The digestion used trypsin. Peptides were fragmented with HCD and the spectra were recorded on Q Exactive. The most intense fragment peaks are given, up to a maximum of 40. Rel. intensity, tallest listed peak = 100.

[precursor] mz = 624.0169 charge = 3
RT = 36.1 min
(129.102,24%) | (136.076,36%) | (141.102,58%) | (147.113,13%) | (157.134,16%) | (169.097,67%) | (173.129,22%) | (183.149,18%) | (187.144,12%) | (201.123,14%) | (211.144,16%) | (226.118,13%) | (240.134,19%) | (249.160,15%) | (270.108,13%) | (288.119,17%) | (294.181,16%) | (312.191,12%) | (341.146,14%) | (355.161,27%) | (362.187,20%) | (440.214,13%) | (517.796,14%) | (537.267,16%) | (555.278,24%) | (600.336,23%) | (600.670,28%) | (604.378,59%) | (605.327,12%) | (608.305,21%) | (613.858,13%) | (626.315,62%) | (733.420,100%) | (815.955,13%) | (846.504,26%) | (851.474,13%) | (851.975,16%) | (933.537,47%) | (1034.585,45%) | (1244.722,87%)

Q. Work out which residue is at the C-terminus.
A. Lysine, symbol K.

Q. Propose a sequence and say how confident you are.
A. APAGETVPLTSIESTLRK - 0.99

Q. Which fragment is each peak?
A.
  129.102 y1-H2O
  141.102 a2
  147.113 y1
  169.097 b2
  173.129 int TV-CO
  183.149 int PL-CO
  201.123 int TV
  211.144 int PL
  226.118 int PAG
  240.134 b3
  270.108 int GET-H2O
  288.119 int GET
  294.181 y5-NH3 2+
  312.191 int PLT
  355.161 int PAGE
  517.796 y9 2+
  555.278 int PAGETV
  600.336 y17 3+
  600.670 y17 3+ 13C
  604.378 y5
  608.305 b7-H2O
  613.858 y11-H2O 2+
  626.315 b7
  733.420 y6
  815.955 y15 2+
  846.504 y7
  851.474 y16 2+
  851.975 y16 2+ 13C
  933.537 y8
  1034.585 y9
  1244.722 y11